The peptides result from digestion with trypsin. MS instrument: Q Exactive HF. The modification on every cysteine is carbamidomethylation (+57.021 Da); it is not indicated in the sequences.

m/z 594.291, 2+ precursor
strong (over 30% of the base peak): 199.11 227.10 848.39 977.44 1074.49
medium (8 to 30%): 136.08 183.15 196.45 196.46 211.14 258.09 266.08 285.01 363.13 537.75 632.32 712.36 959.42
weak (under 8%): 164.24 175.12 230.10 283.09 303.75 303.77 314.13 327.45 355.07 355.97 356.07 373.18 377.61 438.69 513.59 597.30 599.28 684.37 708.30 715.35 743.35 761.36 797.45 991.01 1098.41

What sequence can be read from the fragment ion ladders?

A neutral mass of 1186.567 Da follows from the precursor at m/z 594.291 with charge 2+.

Here is the y series, read from the C-terminus and starting from water plus a proton (19.018):
y2 266.08: +247.06 = possibly C(+57.02) + S
y3 363.13: +97.05 = P
y5 632.32: +269.19 = possibly L/I + R
y6 761.36: +129.04 = E
y7 848.39: +87.03 = S
y8 977.44: +129.05 = E
y9 1074.49: +97.05 = P
Going from the last y ion to the whole peptide (MH+): 113.08 = L/I

b series, read from the N-terminus, starting from a proton (1.007):
b2 211.14: +210.13 = possibly L/I + P
b? 712.36: +501.22 = an unresolved gap

Given the precursor mass, the b ion at 712.36 and the y ion at 632.32 break bonds that are 156.10 apart: R
Given the precursor mass, the b ion at 712.36 and the y ion at 363.13 break bonds that are 113.09 apart: L/I

These singly charged ions give only part of the sequence: LPESERLP<gap 247.06>. L stands for leucine or isoleucine, which have the same mass.

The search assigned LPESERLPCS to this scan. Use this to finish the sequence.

Gap 247.06 -> C[+57.0215]S (247.063)
Total: 1186.565 Da calculated, 1186.567 Da from the precursor.

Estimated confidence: very strong
Fragment ions:
- 183.15: a2+
- 199.11: int PE-CO
- 211.14: b2+
- 227.10: int PE
- 230.10: int PC-CO
- 258.09: int PC
- 266.08: y2+
- 314.13: int PES
- 363.13: y3+
- 373.18: int SER
- 537.75: y9++
- 599.28: int PESER
- 632.32: y5+
- 684.37: a6+
- 712.36: b6+
- 743.35: y6-H2O+
- 761.36: y6+
- 848.39: y7+
- 959.42: y8-H2O+
- 977.44: y8+
- 1074.49: y9+